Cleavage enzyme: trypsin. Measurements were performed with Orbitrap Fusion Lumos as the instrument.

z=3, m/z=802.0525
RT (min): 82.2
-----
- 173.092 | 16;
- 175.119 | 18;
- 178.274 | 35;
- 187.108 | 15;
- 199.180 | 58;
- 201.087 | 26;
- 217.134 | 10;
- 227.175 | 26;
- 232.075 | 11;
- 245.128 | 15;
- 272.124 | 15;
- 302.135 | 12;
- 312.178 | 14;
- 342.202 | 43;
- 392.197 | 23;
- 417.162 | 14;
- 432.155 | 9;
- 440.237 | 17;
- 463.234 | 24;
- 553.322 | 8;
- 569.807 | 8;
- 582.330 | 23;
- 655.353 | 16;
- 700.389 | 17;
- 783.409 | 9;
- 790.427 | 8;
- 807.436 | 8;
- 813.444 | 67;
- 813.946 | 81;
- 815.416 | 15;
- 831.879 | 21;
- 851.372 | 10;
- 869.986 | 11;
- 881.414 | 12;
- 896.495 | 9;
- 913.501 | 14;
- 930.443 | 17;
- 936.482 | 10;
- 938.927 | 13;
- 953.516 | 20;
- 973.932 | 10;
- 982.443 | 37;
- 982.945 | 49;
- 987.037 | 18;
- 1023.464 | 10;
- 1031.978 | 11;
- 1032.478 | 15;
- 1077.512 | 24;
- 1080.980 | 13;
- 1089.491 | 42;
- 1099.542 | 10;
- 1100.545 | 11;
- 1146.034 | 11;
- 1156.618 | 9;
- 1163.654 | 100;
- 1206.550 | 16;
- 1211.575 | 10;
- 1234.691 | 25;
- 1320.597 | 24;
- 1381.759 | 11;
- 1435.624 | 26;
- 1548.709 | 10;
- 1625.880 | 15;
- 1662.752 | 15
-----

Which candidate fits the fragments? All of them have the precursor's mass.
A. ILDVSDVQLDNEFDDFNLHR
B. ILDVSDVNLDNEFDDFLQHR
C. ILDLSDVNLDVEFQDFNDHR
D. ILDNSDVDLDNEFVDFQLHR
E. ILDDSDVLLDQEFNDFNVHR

B fits best. b and y ions with a match: 12 for A, 22 for B, 7 for C, 10 for D and 8 for E.

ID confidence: 99%
Matched peaks:
- a2, 199.180
- y16^2+ 13C, 982.945
- b3, 342.202
- y18^2+, 1089.491
- y16^2+, 982.443
- b2, 227.175
- y11, 1435.624
- y10, 1320.597
- y8, 1077.512
- y13^2+, 831.879
- y1, 175.119
- y3, 440.237
- y5, 700.389
- y7, 930.443
- y9, 1206.550
- y17^2+ 13C, 1032.478
- y13, 1662.752
- y6, 815.416
- VS internal, 187.108
- DVSD internal, 417.162
- y2, 312.178
- y18-NH3^2+, 1080.980
- y15^2+, 938.927
- DVS internal, 302.135
- y14^2+, 881.414
- y19^2+, 1146.034
- y17^2+, 1031.978
- y17-NH3^2+, 1023.464
- y16-NH3^2+, 973.932
- y12, 1548.709
- y4, 553.322